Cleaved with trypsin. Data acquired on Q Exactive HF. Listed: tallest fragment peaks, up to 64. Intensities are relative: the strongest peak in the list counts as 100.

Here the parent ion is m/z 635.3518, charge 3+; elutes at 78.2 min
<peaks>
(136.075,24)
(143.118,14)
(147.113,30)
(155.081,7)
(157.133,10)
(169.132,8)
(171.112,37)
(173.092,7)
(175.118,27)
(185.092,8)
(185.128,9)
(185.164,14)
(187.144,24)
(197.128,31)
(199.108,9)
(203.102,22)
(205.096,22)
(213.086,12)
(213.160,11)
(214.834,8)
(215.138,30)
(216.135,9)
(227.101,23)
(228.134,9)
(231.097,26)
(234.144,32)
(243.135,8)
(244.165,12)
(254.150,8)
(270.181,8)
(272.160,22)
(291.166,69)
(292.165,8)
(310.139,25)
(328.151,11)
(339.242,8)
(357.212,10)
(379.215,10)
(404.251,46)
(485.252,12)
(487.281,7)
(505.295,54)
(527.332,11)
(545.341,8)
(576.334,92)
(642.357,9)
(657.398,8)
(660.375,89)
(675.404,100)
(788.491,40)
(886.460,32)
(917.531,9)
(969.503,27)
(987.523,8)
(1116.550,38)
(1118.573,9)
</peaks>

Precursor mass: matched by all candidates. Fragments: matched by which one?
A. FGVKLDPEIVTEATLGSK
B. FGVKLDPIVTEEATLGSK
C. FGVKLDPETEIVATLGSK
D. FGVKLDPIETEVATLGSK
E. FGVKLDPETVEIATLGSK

Option: C; peptide: FGVKLDPETEIVATLGSK. Count of matched b and y ions: 11 for A, 10 for B, 16 for C, 11 for D and 13 for E.

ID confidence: 99%
Fragment matches:
  147.113 y1
  234.144 y2
  291.166 y3
  404.251 y4
  505.295 y5
  576.334 y6
  675.404 y7
  788.491 y8
  917.531 y9
  205.096 b2
  545.341 b5
  660.375 b6
  379.215 b7++
  886.460 b8
  987.523 b9
  1116.550 b10
  216.135 y2-H2O
  487.281 y5-H2O
  657.398 y7-H2O
  527.332 b5-H2O
  642.357 b6-H2O
  969.503 b9-H2O
  485.252 b9-H2O++
  143.118 internal-VA-CO
  155.081 internal-AT-H2O
  171.112 internal-VA
  173.092 internal-AT
  185.092 internal-DP-CO
  185.164 internal-IV-CO
  187.144 internal-TL-CO
  197.128 internal-TL-H2O
  199.108 internal-PE-CO
  203.102 internal-ET-CO
  213.086 internal-DP
  213.160 internal-IV
  215.138 internal-TL
  227.101 internal-PE
  231.097 internal-ET
  243.135 internal-EI
  254.150 internal-VAT-H2O
  272.160 internal-VAT
  310.139 internal-PET-H2O
  328.151 internal-PET
  357.212 internal-KLD